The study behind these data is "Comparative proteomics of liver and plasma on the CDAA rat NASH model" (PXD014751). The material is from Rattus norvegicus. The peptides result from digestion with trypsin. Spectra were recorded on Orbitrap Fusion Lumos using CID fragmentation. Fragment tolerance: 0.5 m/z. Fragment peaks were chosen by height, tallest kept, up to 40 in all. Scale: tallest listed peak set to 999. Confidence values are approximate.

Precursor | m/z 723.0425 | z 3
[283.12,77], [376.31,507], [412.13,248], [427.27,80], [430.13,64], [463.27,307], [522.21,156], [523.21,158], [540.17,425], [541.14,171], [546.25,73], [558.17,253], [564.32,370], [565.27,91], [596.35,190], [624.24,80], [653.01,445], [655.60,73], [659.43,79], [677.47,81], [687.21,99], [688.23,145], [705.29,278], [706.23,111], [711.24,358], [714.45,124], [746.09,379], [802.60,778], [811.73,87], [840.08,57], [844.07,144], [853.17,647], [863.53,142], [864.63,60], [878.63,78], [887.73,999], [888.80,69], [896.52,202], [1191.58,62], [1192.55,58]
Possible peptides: {"[+229.1629]-EYDPDDNLIGEITSK[+229.1629]": "confident, 99%"}
Chemical formula: C89[13C]8H153N19[15N]2O34
Calculated monoisotopic mass: 2166.1098 Da
Precursor mass error: -1.9 ppm
Bonds covered: 8 of 14
Observed mass: 2166.106 Da
Labelled peaks:
mz,ion
283.12,y3++
376.31,y1+
463.27,y2+
522.21,b2+
540.17,b7++
546.25,y3-H2O+
564.32,y3+
565.27,y3+ iso1
596.35,b8++
653.01,b9++
659.43,y4-H2O+
677.47,y4+
746.09,b11++
802.60,b12++
844.07,b13-H2O++
853.17,b13++
863.53,y6+
864.63,y6+ iso1
887.73,b14-H2O++
1191.58,b8+
1192.55,b8+ iso1